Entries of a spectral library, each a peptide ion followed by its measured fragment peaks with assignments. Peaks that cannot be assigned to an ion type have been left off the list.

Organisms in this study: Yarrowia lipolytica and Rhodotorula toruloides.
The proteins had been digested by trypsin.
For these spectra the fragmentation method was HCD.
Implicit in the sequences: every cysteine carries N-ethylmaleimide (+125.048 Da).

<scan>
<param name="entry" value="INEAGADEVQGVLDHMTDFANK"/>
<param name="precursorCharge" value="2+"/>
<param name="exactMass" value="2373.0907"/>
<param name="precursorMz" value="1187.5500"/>
<mz_array>129.101 228.133 244.091 261.154 315.128 332.191 357.176 411.188 428.213 479.260 539.242 556.270 594.285 654.278 671.298 695.334 782.332 783.309 800.340 826.376 852.400 882.387 899.405 909.921 945.432 963.434 973.947 1000.939 1009.466 1027.469 1064.980 1073.988 1078.458 1114.500 1131.008 1178.545 1183.553 1191.542 1290.612 1329.608 1347.632 1457.695 1458.667 1475.692 1548.728 1574.758 1679.785 1703.809 1818.824 1889.881 1895.836 1946.887</mz_array>
<intensity_array>9.8 28.4 16.5 33.5 16.5 26.0 33.4 9.0 16.0 59.2 8.0 10.3 15.9 8.7 26.7 34.6 8.1 9.2 18.9 28.8 10.5 13.6 22.5 15.7 15.3 53.7 55.5 9.1 62.3 18.2 16.2 53.7 46.7 9.8 33.1 78.2 16.1 78.5 14.1 9.0 100.0 13.8 47.5 60.4 13.1 33.6 9.1 25.4 22.9 11.0 24.8 19.4</intensity_array>
<annotation>"y1-18" "b2" "int(NE)" "y2" "int(NEA)" "y3" "b3" "b4-17" "b4" "y4" "b6-17" "b6" "y5" "b7-17" "b7" "y6" "b8-18" "b8-17" "b8" "y7" "y15^2" "b9-17" "b9" "y16^2" "y17^2" "y8" "y18^2" "y19-17^2" "y19^2" "b10" "y20-18^2" "y20^2" "y9" "b21^2" "y21^2" "parent-18^2" "b12" "y10" "y11" "y12-18" "y12" "y13-18" "y13-17" "y13" "b15" "y14" "b16" "y15" "y16" "y17" "b18" "y18"</annotation>
</scan>
Reliability: near certain

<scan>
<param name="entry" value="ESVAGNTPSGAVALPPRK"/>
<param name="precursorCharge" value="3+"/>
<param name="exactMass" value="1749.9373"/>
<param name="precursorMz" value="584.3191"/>
<mz_array>129.101 147.112 199.069 217.081 298.137 316.149 381.246 497.316 546.826 597.351 610.401 673.877 674.366 681.436 682.882 718.401 780.501 908.562 995.583 1092.644</mz_array>
<intensity_array>48.5 13.4 16.6 16.6 25.6 7.7 16.7 100.0 49.8 21.6 18.6 11.9 14.3 27.5 42.9 46.4 10.2 8.5 10.6 36.4</intensity_array>
<annotation>"y1-18" "y1" "b2-18" "b2" "b3-18" "b3" "int(VALP)" "y4" "y11^2" "y12^2" "y5" "y14-18^2" "y14-17^2" "y6" "y14^2" "y15^2" "y7" "y9" "y10" "y11"</annotation>
</scan>
Reliability: near certain

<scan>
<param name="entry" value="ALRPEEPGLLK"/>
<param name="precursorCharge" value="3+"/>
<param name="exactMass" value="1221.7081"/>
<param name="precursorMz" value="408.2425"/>
<mz_array>129.101 130.085 147.111 155.080 157.132 185.128 227.101 254.160 260.196 264.180 268.164 341.229 348.687 356.146 373.279 381.249 383.202 430.301 496.286 510.794 512.245 519.802 527.355 539.330 567.326 576.343 668.369 696.367 864.487 963.518</mz_array>
<intensity_array>18.6 14.7 34.7 18.8 59.0 11.7 11.2 15.0 31.8 72.0 44.0 25.3 14.9 8.7 9.5 20.8 8.4 35.2 8.6 18.3 26.4 51.1 89.4 13.4 100.0 42.5 25.0 64.5 6.9 6.7</intensity_array>
<annotation>"y1-18" "y1-17" "y1" "int(PG)" "a2" "b2" "int(PE)" "int(RP)" "y2" "y5^2" "int(PGL)" "b3" "b6^2" "int(PEE)" "y3" "int(PGLL)" "int(RPE)" "y4" "int(LRPE)" "y9-18^2" "int(RPEE)" "y9^2" "y5" "a5" "b5" "y10^2" "a6" "b6" "y8-18" "b9"</annotation>
</scan>
Reliability: near certain